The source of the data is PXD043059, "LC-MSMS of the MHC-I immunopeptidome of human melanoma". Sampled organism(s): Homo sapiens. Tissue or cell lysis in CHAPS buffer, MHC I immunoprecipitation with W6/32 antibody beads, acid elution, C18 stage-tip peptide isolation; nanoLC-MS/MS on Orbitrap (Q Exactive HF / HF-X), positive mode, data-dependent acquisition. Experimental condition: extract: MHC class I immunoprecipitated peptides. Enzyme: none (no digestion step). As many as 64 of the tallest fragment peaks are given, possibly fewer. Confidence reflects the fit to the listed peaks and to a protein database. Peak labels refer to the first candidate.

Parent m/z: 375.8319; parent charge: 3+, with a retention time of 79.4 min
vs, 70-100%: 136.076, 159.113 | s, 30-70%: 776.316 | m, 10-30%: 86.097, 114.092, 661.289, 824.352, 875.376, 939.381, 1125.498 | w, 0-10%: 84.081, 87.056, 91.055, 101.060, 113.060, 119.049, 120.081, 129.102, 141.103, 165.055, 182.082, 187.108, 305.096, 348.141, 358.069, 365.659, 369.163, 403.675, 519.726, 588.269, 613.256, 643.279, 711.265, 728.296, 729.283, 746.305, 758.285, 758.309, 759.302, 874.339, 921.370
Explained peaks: {"711.265": "y(6)", "824.352": "y(7)", "187.108": "b(2)", "661.289": "b(6)", "776.316": "b(7)", "939.381": "b(8)", "643.279": "b(6)-H2O", "758.309": "b(7)-H2O", "921.370": "b(8)-H2O", "159.113": "a(2)", "86.097": "Imm-L/I", "136.076": "Imm-Y"}
Suggested sequence: SVDLMDDYPA
Confidence: 99%
Matched intensity: 72%
Neutral mass: 1124.474 Da
Order not shown by the fragments: S1-V2, M5-D6, P9-A10